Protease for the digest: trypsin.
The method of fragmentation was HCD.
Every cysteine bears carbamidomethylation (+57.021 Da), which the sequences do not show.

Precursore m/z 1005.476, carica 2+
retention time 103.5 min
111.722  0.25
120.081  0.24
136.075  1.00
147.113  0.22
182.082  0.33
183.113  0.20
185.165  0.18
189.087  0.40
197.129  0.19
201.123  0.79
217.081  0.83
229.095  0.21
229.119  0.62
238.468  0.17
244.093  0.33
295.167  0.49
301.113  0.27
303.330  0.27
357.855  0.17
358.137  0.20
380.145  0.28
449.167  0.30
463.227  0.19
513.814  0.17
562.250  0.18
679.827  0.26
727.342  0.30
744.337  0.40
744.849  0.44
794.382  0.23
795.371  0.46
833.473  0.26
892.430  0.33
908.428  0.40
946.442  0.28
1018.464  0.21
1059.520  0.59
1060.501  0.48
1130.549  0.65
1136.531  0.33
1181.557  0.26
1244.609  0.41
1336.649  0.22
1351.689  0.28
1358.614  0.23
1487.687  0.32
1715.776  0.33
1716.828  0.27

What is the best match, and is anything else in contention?
SEYSLTQHLANNEIDLY (prob. 99%)

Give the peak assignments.
136.075: imm(Y)
182.082: y1
183.113: internal-SL-H2O
189.087: a2
201.123: internal-SL
217.081: b2
229.095: internal-NN
229.119: internal-ID
244.093: internal-NE
295.167: y2
358.137: internal-NNE
380.145: b3
449.167: b4-H2O
562.250: b5-H2O
679.827: b12++
744.337: b13++
946.442: b8
1059.520: b9
1130.549: b10
1244.609: b11
1358.614: b12
1487.687: b13
1715.776: b15